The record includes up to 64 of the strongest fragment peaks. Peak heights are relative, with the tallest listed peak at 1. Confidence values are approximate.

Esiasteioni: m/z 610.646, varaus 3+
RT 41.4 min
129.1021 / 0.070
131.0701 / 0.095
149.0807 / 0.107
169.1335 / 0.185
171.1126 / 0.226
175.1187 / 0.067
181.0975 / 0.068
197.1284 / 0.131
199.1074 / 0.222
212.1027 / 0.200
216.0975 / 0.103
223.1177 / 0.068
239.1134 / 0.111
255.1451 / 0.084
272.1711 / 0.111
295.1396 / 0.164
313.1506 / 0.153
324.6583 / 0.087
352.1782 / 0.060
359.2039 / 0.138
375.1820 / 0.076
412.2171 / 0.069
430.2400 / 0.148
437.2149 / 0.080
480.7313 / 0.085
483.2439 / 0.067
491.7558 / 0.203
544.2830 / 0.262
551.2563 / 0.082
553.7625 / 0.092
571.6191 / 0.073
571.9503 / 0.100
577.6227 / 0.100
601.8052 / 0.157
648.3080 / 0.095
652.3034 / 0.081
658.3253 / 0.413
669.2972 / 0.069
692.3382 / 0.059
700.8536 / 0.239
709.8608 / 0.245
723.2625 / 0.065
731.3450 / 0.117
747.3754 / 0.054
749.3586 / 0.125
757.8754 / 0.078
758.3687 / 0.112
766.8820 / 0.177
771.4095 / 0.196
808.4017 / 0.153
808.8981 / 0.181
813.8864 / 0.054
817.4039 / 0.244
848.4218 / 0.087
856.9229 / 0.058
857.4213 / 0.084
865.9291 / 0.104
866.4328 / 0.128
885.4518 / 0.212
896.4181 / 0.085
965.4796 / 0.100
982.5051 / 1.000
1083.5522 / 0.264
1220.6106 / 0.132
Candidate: VPTNPTHTPNLNNASPR - 0.99
PTMs: none
Elemental formula: C77H124N26O26
Monoisotopic mass: 1828.9180 Da
Explained intensity: 82%
Bonds covered: 15 of 16
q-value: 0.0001
Precursor neutral mass: 1828.916 Da
Order not fixed by the main ion series: P5-T6
Marked peaks: y9+ 982.5051 | y6+ 658.3253 | y10+ 1083.5522 | y5+ 544.2830 | y13++ 709.8608 | y15++ 817.4039 | b13++ 700.8536 | internal-PT-CO 171.1126 | internal-PT 199.1074 | y8+ 885.4518 | y9++ 491.7558 | internal-NP 212.1027 | y7+ 771.4095 | a2+ 169.1335 | y15-NH3++ 808.8981 | y14++ 766.8820 | internal-PTN-H2O 295.1396 | y11-H2O++ 601.8052 | y15-H2O++ 808.4017 | internal-PTN 313.1506 | y4+ 430.2400 | y3+ 359.2039 | y11+ 1220.6106 | b2+ 197.1284 | y16++ isotope 866.4328 | y14-NH3++ 758.3687 | internal-TH 239.1134 | y2+ 272.1711 | y16++ 865.9291 | internal-TN 216.0975 | y16+++ 577.6227 | y9-NH3+ 965.4796 | internal-PTNPTH 648.3080 | b8+ 848.4218 | y16-NH3++ 857.4213 | y2-NH3+ 255.1451 | internal-PTHT 437.2149 | y14-H2O++ 757.8754 | b4+ 412.2171 | internal-PT-H2O 181.0975 | y1+ 175.1187 | y9-NH3++ 483.2439 | b13-NH3++ 692.3382 | y16-H2O++ 856.9229 | b7+ 747.3754

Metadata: The specimen is from Marchantia polymorpha. Proteins were digested with trypsin. Instrument = Orbitrap Exploris 480; fragmentation = HCD.